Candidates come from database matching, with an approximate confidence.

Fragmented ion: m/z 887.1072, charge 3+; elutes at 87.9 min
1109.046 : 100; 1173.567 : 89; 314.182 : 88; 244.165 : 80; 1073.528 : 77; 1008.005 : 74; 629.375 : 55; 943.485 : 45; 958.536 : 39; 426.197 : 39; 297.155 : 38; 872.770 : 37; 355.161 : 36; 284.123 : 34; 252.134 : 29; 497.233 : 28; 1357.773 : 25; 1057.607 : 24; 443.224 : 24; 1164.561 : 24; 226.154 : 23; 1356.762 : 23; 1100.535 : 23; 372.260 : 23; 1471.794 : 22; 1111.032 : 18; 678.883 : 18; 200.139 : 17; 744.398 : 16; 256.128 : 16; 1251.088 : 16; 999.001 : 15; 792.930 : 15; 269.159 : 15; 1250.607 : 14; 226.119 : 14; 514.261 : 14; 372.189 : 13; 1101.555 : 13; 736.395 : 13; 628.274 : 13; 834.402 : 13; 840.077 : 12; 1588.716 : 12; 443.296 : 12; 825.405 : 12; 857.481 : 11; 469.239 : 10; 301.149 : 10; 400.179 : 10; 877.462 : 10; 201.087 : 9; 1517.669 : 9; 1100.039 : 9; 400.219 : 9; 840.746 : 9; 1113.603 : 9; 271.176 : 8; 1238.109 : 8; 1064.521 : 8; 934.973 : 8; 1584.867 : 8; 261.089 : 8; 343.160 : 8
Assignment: [+43.0058]-AAKEAMEDGEIDGNKVTLDWAKPK [0.99]
Elemental formula: C114H183N31O40S
Theoretical neutral mass: 2658.2959 Da
Mass error: +1.4 ppm
Intensity explained: 75%
Bond coverage: 16 of 23
Protein: Nucleolin (NCL, P19338)
Protein positions: 625-648
Organism: Homo sapiens
Neutral mass: 2658.300 Da
Matched peaks:
int AK: 200.139
int EA: 201.087
y2-H2O: 226.154
y2: 244.165
int ME: 261.089
b3-NH3: 297.155
b3: 314.182
y3: 372.260
int IDGN: 400.179
int AKEA: 400.219
b4-NH3: 426.197
b4: 443.224
y4: 443.296
b5-NH3: 497.233
b5: 514.261
b6-NH3: 628.274
y5: 629.375
y12++: 678.883
y13++: 736.395
y6: 744.398
y7: 857.481
y16-NH3++: 877.462
y17-NH3++: 934.973
y17++: 943.485
y8: 958.536
y18-H2O++: 999.001
y18++: 1008.005
y9: 1057.607
y19-H2O++: 1064.521
y19++: 1073.528
y20-H2O++: 1100.039
y20-NH3++: 1100.535
y20++: 1109.046
y21-H2O++: 1164.561
y21++: 1173.567
y12: 1356.762
y12 isotope: 1357.773
y13: 1471.794
y14: 1584.867

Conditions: The sample comes from Homo sapiens. The protease used was trypsin. Precursors were fragmented using HCD.